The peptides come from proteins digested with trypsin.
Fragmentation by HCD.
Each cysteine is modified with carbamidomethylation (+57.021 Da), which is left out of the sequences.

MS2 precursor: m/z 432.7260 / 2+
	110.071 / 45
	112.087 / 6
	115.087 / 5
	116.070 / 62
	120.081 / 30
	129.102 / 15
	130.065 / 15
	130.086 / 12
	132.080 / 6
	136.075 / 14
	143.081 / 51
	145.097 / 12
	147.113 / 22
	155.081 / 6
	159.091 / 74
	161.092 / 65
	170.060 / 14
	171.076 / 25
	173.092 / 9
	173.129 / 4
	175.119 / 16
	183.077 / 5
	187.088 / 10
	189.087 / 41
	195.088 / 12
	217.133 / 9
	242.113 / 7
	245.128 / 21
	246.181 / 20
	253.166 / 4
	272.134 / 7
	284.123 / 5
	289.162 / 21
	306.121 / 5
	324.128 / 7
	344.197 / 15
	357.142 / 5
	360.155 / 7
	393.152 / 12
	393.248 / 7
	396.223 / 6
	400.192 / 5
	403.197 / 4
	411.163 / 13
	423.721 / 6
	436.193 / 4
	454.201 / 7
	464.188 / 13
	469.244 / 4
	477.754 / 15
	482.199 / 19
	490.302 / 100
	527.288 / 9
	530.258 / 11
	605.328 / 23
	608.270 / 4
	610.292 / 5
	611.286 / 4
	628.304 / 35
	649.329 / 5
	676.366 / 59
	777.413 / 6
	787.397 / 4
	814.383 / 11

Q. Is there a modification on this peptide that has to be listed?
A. None.

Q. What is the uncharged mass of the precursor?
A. A neutral mass of 863.437 Da follows from (m/z − 1.00728) × 2.

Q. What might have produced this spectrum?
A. STADPFVK
Match probability: 0.99

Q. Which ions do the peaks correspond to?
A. 120.081 = F immonium | 129.102 = y1-H2O | 130.086 = y1-NH3 | 147.113 = y1 | 161.092 = a2 | 171.076 = b2-H2O | 189.087 = b2 | 242.113 = b3-H2O | 246.181 = y2 | 284.123 = internal ADP | 344.197 = internal PFV | 357.142 = b4-H2O | 360.155 = internal DPF | 393.248 = y3 | 423.721 = prec-H2O++ | 490.302 = y4 | 605.328 = y5 | 676.366 = y6 | 777.413 = y7

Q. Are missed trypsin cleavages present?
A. None were missed.